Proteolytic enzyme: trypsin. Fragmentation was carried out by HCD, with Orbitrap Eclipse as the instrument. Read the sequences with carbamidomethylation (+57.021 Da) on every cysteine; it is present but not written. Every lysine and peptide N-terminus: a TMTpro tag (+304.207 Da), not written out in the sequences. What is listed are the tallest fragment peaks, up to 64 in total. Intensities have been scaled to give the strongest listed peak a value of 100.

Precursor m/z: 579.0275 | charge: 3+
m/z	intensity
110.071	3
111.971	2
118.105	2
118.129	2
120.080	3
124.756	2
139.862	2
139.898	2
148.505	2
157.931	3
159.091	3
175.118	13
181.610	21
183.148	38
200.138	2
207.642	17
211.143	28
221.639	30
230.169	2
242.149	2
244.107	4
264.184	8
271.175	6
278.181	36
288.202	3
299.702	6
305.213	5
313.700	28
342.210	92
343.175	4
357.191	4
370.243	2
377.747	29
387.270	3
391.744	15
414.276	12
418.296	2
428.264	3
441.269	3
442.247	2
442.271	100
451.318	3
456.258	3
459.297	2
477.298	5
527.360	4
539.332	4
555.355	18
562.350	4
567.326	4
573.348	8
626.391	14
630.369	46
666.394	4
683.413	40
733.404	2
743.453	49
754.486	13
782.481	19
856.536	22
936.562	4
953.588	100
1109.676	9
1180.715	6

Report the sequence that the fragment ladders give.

In neutral form, the 3+ precursor at m/z 579.0275 has a mass of 1734.061 Da.

With water plus a proton (19.018) as the starting point, the y ladder from the C-terminus reads:
y1 175.118: +156.100 = R
y2 288.202: +113.084 = L/I
y3 387.270: +99.068 = V
y4 573.348: +186.078 = W
y5 630.369: +57.021 = G
y6 743.453: +113.084 = L/I
y7 856.536: +113.083 = L/I
y8 953.588: +97.052 = P
y? 1109.676: +156.088 = a mass that would fit R, or G + V
y? 1180.715: +71.039 = A
MH+ exceeds the last y ion by 554.35, corresponding to a mass that would fit H + L/I, after taking off the terminal +304.21

b ladder from the N-terminus, baseline proton = 1.007:
b1 442.271: +441.264 = H with the terminal +304.21
b2 555.355: +113.084 = L/I
b3 626.391: +71.036 = A
b4 683.413: +57.022 = G
b5 782.481: +99.068 = V

Assigned peptide HLAGVPLIGWVLR, theoretical mass 1734.063 Da. Note that the steps do not separate L from I.

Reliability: 99%
What each peak is: y1 (175.12), y2 (288.20), y3 (387.27), y4 (573.35), y5 (630.37), y6 (743.45), y7 (856.54), y8 (953.59), y8++ (477.30), y10 (1109.68), y11 (1180.72), b1 (442.27), b1++ (221.64), b2 (555.36), b2++ (278.18), b3 (626.39), b3++ (313.70), b4 (683.41), b4++ (342.21), b5 (782.48), b5++ (391.74), y2-NH3 (271.18), y3-NH3 (370.24), y8-NH3 (936.56), a1 (414.28), a2 (527.36), a5 (754.49), internal PL-CO (183.15), internal PL (211.14), internal LAG (242.15), internal GW (244.11), internal GWV (343.18), internal IGW (357.19), internal IGWV (456.26), internal PLIGW (567.33), internal PLIGWV (666.39), H immonium (110.07), W immonium (159.09), tag ion (305.21)